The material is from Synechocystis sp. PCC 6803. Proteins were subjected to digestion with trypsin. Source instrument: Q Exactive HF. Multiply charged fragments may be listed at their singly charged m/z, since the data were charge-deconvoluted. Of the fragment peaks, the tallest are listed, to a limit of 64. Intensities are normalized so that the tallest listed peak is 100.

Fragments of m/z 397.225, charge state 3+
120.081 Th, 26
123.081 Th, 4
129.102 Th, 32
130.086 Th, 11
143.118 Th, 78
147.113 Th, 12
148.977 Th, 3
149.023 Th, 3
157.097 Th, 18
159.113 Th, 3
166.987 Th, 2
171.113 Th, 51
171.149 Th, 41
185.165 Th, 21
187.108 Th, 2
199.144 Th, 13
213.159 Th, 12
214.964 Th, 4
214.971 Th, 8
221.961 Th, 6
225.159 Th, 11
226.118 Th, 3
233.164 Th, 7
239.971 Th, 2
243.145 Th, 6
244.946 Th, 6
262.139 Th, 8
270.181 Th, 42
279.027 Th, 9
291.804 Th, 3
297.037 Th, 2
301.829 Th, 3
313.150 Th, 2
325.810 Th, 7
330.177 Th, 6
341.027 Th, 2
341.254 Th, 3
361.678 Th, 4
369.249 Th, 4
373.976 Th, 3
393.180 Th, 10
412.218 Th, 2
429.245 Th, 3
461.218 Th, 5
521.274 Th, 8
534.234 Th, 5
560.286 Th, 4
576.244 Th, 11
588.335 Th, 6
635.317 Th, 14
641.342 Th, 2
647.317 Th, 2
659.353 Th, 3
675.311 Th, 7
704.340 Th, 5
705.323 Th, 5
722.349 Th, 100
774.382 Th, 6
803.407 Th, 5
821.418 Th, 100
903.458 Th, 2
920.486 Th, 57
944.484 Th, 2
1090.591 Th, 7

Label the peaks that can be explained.
147.113 y(1) +K; 262.139 y(2) +D; 393.180 y(3) +M; 521.274 y(4) +K; 635.317 y(5) +N; 722.349 y(6) +S; 361.678 y(6)++; 821.418 y(7) +V; 920.486 y(8) +V; 1090.591 y(10) +GI; 157.097 b(2) +VG; 270.181 b(3) +I; 369.249 b(4) +V; 130.086 y(1)-NH3; 704.340 y(6)-H2O; 705.323 y(6)-NH3; 803.407 y(7)-H2O; 903.458 y(8)-NH3; 129.102 a(2); 341.254 a(4); 143.118 GI-CO internal; 159.113 VS-CO internal; 171.113 GI internal; 171.149 VV-CO internal; 185.165 IV-CO internal; 187.108 VS internal; 199.144 VV internal; 213.159 IV internal; 243.145 NK internal; 330.177 SNK internal; 429.245 VSNK internal; 461.218 SNKM internal

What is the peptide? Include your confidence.
VGIVVSNKMDK (99%)

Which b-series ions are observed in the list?
b2, b3 and b4.

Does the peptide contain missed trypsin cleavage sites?
missed=1; after K8.